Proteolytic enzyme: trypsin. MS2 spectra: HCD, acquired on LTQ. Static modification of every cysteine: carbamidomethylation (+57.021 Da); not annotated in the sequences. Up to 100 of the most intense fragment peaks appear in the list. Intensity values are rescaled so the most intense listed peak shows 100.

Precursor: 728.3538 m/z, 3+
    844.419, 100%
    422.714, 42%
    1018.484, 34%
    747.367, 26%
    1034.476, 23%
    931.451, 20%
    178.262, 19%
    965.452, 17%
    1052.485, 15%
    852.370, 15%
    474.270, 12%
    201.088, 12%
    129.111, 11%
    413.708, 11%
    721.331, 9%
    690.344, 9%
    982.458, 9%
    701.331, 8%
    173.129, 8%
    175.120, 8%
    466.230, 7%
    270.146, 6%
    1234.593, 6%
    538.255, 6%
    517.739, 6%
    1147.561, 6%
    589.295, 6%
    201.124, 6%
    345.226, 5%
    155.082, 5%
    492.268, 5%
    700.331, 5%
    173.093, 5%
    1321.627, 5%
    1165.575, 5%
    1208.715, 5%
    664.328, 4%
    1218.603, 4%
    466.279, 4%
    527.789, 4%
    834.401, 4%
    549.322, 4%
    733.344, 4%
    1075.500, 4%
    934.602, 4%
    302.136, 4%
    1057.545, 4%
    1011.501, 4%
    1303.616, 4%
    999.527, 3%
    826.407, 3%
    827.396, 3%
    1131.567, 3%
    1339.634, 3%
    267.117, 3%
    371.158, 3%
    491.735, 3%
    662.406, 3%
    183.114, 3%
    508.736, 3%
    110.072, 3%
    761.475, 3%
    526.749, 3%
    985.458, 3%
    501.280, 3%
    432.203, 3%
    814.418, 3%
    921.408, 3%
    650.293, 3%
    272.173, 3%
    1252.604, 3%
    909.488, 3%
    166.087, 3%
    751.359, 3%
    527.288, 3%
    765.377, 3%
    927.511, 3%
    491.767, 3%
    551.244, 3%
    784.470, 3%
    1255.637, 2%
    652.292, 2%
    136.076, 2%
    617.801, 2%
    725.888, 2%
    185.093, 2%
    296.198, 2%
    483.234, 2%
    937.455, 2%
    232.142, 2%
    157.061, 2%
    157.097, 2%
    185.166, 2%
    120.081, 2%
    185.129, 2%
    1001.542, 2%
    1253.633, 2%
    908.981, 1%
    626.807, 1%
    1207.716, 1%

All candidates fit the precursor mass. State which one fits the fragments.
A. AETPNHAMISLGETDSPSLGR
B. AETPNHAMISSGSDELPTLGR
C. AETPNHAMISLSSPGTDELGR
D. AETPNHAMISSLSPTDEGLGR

Candidate C: AETPNHAMISLSSPGTDELGR.

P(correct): 0.99
Matched peaks: 175.12 is y1, 232.14 is y2, 345.23 is y3, 474.27 is y4, 589.30 is y5, 690.34 is y6, 747.37 is y7, 844.42 is y8, 422.71 is y8^2+, 931.45 is y9, 466.23 is y9^2+, 1018.48 is y10, 1131.57 is y11, 1218.60 is y12, 201.09 is b2, 302.14 is b3, 650.29 is b6, 721.33 is b7, 852.37 is b8, 965.45 is b9, 483.23 is b9^2+, 1052.49 is b10, 526.75 is b10^2+, 1165.58 is b11, 1252.60 is b12, 626.81 is b12^2+, 1339.63 is b13, 826.41 is y8-H2O, 827.40 is y8-NH3, 413.71 is y8-H2O^2+, 1034.48 is b10-H2O, 517.74 is b10-H2O^2+, 1147.56 is b11-H2O, 1234.59 is b12-H2O, 617.80 is b12-H2O^2+, 1321.63 is b13-H2O, 173.09 is a2, 937.46 is a9, 155.08 is PG internal, 157.10 is SP-CO internal, 173.13 is IS-CO internal, 183.11 is IS-H2O internal, 185.09 is SP internal, 201.12 is IS internal, 371.16 is PGTD internal, 551.24 is PNHAM internal, 664.33 is PNHAMI internal, 110.07 is imm(H)